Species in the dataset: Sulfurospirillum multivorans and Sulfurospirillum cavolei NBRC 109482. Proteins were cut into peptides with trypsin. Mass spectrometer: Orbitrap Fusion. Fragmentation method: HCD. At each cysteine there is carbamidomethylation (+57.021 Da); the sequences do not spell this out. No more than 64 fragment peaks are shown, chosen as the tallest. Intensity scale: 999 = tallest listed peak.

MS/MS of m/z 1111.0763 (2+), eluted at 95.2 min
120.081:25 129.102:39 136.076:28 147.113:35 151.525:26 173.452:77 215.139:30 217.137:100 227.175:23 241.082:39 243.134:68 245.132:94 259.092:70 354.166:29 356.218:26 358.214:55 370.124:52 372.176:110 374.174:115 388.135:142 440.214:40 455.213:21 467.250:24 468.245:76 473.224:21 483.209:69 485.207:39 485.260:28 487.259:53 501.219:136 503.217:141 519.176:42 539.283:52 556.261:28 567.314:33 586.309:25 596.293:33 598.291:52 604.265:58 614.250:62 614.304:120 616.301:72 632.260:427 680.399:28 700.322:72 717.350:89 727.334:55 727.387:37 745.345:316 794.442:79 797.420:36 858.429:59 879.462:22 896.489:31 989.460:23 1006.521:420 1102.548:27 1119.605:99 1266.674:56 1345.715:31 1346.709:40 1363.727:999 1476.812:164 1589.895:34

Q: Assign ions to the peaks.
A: {"120.081": "F immonium", "129.102": "y(1)-H2O+", "147.113": "y(1)+", "215.139": "int. IE-CO", "217.137": "a(2)+", "227.175": "int. IL", "241.082": "int. EE-H2O", "243.134": "int. IE", "245.132": "b(2)+", "259.092": "int. EE", "354.166": "int. IEE-H2O", "356.218": "int. EIL", "358.214": "int. LPF", "370.124": "int. EEE-H2O", "372.176": "int. IEE", "374.174": "b(3)+", "388.135": "int. EEE", "440.214": "int. LPDN", "468.245": "y(4)+", "485.207": "b(4)-H2O+", "485.260": "int. EEIL", "501.219": "int. IEEE", "503.217": "b(4)+", "539.283": "int. PDNLV", "567.314": "y(5)+", "604.265": "a(5)+", "614.250": "b(5)-H2O+", "632.260": "b(5)+", "680.399": "y(6)+", "717.350": "a(6)+", "727.334": "b(6)-H2O+", "745.345": "b(6)+", "794.442": "y(7)+", "858.429": "b(7)+", "1006.521": "y(9)+", "1102.548": "b(9)+", "1119.605": "y(10)+", "1266.674": "y(11)+", "1345.715": "y(12)-H2O+", "1346.709": "y(12)-NH3+", "1363.727": "y(12)+", "1476.812": "y(13)+", "1589.895": "y(14)+"}

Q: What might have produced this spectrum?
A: MIEEEILPFLPDNLVSSFK (confidence 99%)

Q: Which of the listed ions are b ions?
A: b2, b3, b4, b5, b6, b7 and b9.

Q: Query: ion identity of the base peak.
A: The annotation at m/z 1363.727 is y(12)+, which stands for the last 12 residues (PFLPDNLVSSFK), charge 1+.

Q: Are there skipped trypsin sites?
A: The peptide contains none.